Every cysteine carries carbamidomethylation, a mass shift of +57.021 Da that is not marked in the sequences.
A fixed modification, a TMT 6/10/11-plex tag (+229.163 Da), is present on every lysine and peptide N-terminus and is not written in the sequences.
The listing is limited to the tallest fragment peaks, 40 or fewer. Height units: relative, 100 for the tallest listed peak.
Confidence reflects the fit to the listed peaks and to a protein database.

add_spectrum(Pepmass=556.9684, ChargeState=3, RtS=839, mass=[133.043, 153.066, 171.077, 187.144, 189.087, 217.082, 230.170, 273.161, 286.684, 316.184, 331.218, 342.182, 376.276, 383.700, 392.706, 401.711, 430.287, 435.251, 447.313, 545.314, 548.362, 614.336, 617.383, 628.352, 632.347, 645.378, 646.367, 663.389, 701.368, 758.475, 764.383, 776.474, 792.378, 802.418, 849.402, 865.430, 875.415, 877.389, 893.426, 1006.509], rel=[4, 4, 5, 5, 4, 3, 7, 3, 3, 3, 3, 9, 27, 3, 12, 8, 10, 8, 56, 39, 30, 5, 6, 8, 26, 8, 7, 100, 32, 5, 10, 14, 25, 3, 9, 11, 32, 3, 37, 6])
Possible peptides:
  TVDSCTLN(+0.98)TAK | 0.99
Monoisotopic mass: 1667.8806 Da
Mass error: +1.7 ppm
Intensity explained: 78%
Measured neutral mass: 1667.883 Da
Annotated peaks:
y(4)	663.389
y(2)	447.313
b(3)	545.314
b(6)	893.426
b(6)-H2O	875.415
y(3)	548.362
y(1)	376.276
b(4)	632.347
b(5)	792.378
y(5)	776.474
a(6)	865.430
b(2)	430.287
a(5)	764.383
y(4)-H2O	645.378
whole tag	230.170
y(4)-NH3	646.367
b(7)	1006.509
b(4)-H2O	614.336
internal-N(+0.98)T-CO	189.087
imm(C(cam))	133.043
internal-N(+0.98)T	217.082
b(1)	331.218

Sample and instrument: The specimen is from Chlamydomonas reinhardtii. Sample conditions: material: extracellular vesicles from culture medium. The proteins were cleaved with trypsin. The fragmentation method was HCD, and the measurements were made on Orbitrap Fusion.